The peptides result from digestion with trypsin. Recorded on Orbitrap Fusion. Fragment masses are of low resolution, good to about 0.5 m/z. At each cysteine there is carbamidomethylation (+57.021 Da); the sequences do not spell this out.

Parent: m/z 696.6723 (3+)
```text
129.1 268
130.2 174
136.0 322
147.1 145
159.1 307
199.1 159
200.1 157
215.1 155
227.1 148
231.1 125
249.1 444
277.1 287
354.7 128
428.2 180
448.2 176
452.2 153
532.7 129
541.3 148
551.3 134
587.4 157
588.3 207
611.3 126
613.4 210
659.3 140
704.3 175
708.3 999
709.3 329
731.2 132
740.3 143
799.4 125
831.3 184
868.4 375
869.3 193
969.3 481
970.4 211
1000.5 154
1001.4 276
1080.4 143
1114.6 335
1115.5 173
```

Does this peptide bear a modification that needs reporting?
None to report.

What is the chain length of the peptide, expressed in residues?
16 amino acid residues.

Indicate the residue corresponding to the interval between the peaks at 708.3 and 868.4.
Between the peaks lies a gap of 160.1, matching cysteine (C) with carbamidomethylation, for which the residue mass is 160.0.

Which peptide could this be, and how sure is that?
AKVEIYTWQTCPYCIR [0.99]

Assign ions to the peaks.
136.0 is imm(Y); 159.1 is imm(W); 215.1 is b4++; 354.7 is y5++; 428.2 is b4+; 448.2 is y3+; 541.3 is b5+; 551.3 is b9-H2O++; 704.3 is b6+; 708.3 is y5+; 709.3 is y5+ 13C; 831.3 is y12++; 868.4 is y6+; 869.3 is y6+ 13C; 969.3 is y7+; 970.4 is y7+ 13C; 1080.4 is y8-NH3+

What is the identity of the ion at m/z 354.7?
Peak at m/z 354.7, assigned y5++: the last 5 residues (PYCIR), charge 2+.

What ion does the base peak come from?
The ion y5+ accounts for m/z 708.3: the last 5 residues (PYCIR), charge 1+.

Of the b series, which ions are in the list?
b4, b5 and b6.